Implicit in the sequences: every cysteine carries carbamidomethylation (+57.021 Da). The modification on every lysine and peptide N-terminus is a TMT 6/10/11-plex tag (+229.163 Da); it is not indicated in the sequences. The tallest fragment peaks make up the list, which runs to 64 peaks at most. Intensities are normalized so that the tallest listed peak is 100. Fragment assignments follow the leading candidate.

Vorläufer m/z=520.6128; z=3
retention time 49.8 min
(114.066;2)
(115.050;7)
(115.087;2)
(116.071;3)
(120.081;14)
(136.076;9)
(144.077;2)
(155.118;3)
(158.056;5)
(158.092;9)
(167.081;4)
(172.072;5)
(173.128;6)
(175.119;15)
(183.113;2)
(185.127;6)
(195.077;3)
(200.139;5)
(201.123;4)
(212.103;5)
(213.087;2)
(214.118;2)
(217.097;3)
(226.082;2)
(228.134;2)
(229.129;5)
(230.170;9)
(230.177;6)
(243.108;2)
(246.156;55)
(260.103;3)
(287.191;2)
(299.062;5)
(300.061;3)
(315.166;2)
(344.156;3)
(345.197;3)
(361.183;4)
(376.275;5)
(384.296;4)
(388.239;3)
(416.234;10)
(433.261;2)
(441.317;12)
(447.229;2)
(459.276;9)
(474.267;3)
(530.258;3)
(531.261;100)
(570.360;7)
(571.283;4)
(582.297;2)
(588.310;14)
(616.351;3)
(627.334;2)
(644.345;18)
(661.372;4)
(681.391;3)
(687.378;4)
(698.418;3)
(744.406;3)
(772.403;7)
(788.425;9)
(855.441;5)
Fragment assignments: y(1)-17 (158.092) | int. TV-28 (173.128) | y(1) (175.119) | int. TV-18 (183.113) | int. NI-28 (200.139) | int. TV (201.123) | int. VN (214.118) | int. NI (228.134) | y(2)-17 (229.129) | whole tag (230.170) | y(2) (246.156) | b(1) (287.191) | int. TVN (315.166) | y(3)-17 (344.156) | y(3) (361.183) | a(2) (388.239) | b(2) (416.234) | y(4) (474.267) | b(3) (531.261) | y(5)-17 (571.283) | y(5) (588.310) | a(4) (616.351) | b(4) (644.345) | y(6) (687.378) | a(5) (744.406) | b(5) (772.403) | y(7) (788.425) | b(6)-18 (855.441)
Peptide matches:
  GEDIQTVNIDAR [99%]
Modifications: only the fixed ones; Elemental formula: C62[13C]4H111N18[15N]O24; Theoretical neutral mass: 1558.8154 Da; Precursor mass error: +0.8 ppm; Explained intensity: 66%; Cleavages seen: 11 of 11; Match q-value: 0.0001; Taxon: Homo sapiens; Precursor neutral mass: 1558.817 Da

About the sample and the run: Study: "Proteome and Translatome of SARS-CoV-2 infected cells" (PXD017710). This one is from Homo sapiens. Conditions of this sample: run type: fraction series; material: cells; fraction: 1. The protein sample was treated with trypsin for digestion. The fragmentation method was HCD, and the measurements were made on Q Exactive HF.